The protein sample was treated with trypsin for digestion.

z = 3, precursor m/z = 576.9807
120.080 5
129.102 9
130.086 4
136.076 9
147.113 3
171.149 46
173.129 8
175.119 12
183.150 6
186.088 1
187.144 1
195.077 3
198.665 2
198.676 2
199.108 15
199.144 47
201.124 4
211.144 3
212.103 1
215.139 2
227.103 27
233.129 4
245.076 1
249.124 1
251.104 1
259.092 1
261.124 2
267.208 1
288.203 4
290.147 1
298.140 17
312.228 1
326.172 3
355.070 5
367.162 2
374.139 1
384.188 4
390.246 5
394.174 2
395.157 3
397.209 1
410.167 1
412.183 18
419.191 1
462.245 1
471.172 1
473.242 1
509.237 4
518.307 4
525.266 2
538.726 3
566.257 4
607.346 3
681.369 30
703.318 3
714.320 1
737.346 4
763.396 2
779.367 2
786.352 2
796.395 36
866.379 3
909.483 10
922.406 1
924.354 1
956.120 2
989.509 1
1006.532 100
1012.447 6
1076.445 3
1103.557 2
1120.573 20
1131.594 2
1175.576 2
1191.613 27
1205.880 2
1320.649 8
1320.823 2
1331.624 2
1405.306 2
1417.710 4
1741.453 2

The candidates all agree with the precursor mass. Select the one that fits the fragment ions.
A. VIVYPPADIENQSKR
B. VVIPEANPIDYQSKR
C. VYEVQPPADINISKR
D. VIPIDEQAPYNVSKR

B, VVIPEANPIDYQSKR. b and y ions with a match: 6 for A, 13 for B, 2 for C and 3 for D.

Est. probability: 99%
Ion assignments:
- Y immonium, 136.076
- a2, 171.149
- y1, 175.119
- int(IP-CO), 183.150
- int(AN), 186.088
- int(PE-CO), 199.108
- b2, 199.144
- int(IP), 211.144
- int(NP), 212.103
- int(PE), 227.103
- int(PEA), 298.140
- b3, 312.228
- int(PID), 326.172
- y3, 390.246
- int(PEAN), 412.183
- y12^3+, 473.242
- int(PEANP), 509.237
- y4, 518.307
- y5, 681.369
- y6-NH3, 779.367
- y6, 796.395
- y7, 909.483
- y8-NH3, 989.509
- y8, 1006.532
- y9-NH3, 1103.557
- y9, 1120.573
- y10, 1191.613
- y11, 1320.649
- y12, 1417.710